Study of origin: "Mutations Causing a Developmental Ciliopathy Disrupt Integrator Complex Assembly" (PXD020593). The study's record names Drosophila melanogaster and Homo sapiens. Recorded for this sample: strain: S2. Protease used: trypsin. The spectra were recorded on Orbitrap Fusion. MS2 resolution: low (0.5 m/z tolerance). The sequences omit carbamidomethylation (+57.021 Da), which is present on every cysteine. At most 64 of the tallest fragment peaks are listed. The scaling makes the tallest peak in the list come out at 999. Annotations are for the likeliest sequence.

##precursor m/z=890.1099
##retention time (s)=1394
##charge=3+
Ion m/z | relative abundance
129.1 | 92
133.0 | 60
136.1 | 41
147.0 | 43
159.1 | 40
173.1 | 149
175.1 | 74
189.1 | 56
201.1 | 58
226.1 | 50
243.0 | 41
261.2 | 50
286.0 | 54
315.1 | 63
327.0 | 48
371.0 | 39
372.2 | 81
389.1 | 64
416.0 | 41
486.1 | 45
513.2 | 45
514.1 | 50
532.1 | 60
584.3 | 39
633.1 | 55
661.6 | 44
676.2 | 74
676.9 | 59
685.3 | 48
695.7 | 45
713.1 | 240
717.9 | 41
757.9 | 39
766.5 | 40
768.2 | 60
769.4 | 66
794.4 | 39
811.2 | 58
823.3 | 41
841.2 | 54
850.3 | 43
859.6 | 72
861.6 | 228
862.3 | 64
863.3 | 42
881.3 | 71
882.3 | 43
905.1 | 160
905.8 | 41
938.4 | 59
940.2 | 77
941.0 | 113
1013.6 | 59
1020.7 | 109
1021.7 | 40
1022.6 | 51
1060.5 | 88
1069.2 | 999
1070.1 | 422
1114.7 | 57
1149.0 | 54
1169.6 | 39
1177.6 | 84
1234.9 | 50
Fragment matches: {"175.1": "y1", "861.6": "y16 2+", "905.1": "y17 2+", "1020.7": "y19 2+", "1069.2": "y20 2+", "713.1": "y20 3+", "1149.0": "y21 2+", "1177.6": "y22 2+", "201.1": "b2", "315.1": "b3", "372.2": "b4", "532.1": "b5", "514.1": "b5-H2O", "173.1": "a2", "1060.5": "y20-NH3 2+ or y20-H2O 2+"}
Ranked matches: {"SINGCPCASPICPSSPAGQVLALRR": "good"}
PTMs: only the fixed ones | Theoretical neutral mass: 2667.3043 Da | Error: +1.3 ppm | Intensity explained: 46% | Protein: Heat shock protein 26 (Hsp26, P02517) | Measured neutral mass: 2667.308 Da | Residues the ladder does not order: S1-I2, C7-A8, P10-R24